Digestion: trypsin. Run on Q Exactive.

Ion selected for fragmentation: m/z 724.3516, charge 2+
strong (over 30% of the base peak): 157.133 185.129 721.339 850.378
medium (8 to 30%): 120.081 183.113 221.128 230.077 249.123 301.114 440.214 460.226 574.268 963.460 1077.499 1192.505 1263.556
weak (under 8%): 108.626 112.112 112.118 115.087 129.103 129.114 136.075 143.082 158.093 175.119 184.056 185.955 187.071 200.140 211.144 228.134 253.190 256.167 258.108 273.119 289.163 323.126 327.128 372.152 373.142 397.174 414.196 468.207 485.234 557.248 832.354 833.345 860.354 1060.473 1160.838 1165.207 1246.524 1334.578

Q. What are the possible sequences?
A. IAADNIEFNGNNR
Est. probability: 99%

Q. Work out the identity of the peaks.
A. 115.087 is int AA-CO, 120.081 is Imm-F, 129.114 is Imm-R, 143.082 is int AA, 157.133 is a2, 158.093 is y1-NH3, 175.119 is y1, 185.129 is b2, 187.071 is int AD, 200.140 is int NI-CO, 228.134 is int NI, 230.077 is int DN, 256.167 is b3, 258.108 is int AAD, 289.163 is y2, 301.114 is int ADN, 372.152 is int AADN, 414.196 is int ADNI, 460.226 is y4, 468.207 is b5-NH3, 485.234 is b5, 557.248 is y5-NH3, 574.268 is y5, 721.339 is y6, 832.354 is y7-H2O, 833.345 is y7-NH3, 850.378 is y7, 963.460 is y8, 1060.473 is y9-NH3, 1077.499 is y9, 1246.524 is y11-NH3, 1263.556 is y11

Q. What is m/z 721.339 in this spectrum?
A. The m/z 721.339 peak is y6, meaning the last 6 residues (FNGNNR), charge 1+.

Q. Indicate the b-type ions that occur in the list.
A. b2, b3 and b5.

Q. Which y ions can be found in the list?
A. y1, y2, y4, y5, y6, y7, y8, y9 and y11.

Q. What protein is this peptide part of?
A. Carboxypeptidase regulatory-like domain-containing protein (TPE_0365, S6A2P8, Treponema pedis), residues 169 to 181.